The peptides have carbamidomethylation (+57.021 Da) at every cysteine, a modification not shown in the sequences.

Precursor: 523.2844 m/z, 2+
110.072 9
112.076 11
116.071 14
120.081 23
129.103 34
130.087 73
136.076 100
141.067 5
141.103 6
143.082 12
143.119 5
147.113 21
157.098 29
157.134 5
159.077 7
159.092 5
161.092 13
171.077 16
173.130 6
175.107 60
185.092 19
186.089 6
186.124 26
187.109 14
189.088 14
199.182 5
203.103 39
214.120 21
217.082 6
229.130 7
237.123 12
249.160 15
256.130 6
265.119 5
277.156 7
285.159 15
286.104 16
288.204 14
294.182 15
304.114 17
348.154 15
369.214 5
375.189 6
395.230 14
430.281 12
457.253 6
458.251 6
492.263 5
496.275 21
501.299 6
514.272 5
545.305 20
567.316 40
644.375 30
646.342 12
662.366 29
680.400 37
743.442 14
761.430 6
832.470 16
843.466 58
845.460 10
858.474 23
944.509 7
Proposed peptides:
  TTYLATTFK - very high
Modified residues: none; Mass error: +4.9 ppm; Share of listed intensity explained: 53%; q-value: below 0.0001; Observed mass: 1044.554 Da; Residues the ladder does not order: none
Fragment assignments:
110.072 9 ?
112.076 11 ?
116.071 14 ?
120.081 23 immonium F
129.103 34 y1-H2O
130.087 73 y1-NH3
136.076 100 immonium Y
141.067 5 ?
141.103 6 ?
143.082 12 ?
143.119 5 ?
147.113 21 y1
157.098 29 ?
157.134 5 ?
159.077 7 ?
159.092 5 ?
161.092 13 ?
171.077 16 ?
173.130 6 ?
175.107 60 a2
185.092 19 b2-H2O
186.089 6 ?
186.124 26 ?
187.109 14 ?
189.088 14 ?
199.182 5 ?
203.103 39 b2
214.120 21 ?
217.082 6 ?
229.130 7 ?
237.123 12 internal-TY-CO
249.160 15 ?
256.130 6 ?
265.119 5 internal-TY
277.156 7 y2-NH3
285.159 15 ?
286.104 16 ?
288.204 14 ?
294.182 15 y2
304.114 17 ?
348.154 15 b3-H2O
369.214 5 ?
375.189 6 ?
395.230 14 y3
430.281 12 ?
457.253 6 ?
458.251 6 ?
492.263 5 ?
496.275 21 y4
501.299 6 ?
514.272 5 ?
545.305 20 ?
567.316 40 y5
644.375 30 ?
646.342 12 ?
662.366 29 ?
680.400 37 y6
743.442 14 ?
761.430 6 ?
832.470 16 ?
843.466 58 y7
845.460 10 ?
858.474 23 ?
944.509 7 y8

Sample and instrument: Sample origin: Arabidopsis thaliana. Sample details: strain: Col-0; genotype: wild type; treatment: 15N metabolic labelling. Cleavage enzyme: trypsin. The instrument in this experiment was Orbitrap Exploris 240; ions were fragmented by HCD.